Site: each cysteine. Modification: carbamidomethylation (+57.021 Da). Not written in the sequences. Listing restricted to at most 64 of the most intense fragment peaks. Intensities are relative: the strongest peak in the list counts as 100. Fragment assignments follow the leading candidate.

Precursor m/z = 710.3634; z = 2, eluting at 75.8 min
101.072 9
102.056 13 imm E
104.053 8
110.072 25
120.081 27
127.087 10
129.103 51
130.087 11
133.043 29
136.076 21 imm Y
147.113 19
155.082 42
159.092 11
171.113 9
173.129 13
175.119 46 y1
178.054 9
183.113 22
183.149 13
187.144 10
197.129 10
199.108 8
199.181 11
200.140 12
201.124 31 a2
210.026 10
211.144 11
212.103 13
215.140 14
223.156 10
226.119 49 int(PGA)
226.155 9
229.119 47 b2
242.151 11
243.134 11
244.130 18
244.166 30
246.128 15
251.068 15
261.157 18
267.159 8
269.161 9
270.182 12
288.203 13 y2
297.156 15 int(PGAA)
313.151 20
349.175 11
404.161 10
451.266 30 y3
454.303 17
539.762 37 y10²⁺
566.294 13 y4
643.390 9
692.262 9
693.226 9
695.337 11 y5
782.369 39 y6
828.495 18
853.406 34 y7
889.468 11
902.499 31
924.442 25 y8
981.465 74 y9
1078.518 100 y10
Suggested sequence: IDIPGAASEDYIR (99%)
Mods: none
Molecular formula: C62H98N16O22
Calculated monoisotopic mass: 1418.7042 Da
Bond coverage: 11 of 12
Observed mass: 1418.712 Da
Residues the ladder does not order: I1-D2

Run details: Protein digestion was performed with trypsin. Instrument = Q Exactive; fragmentation = HCD.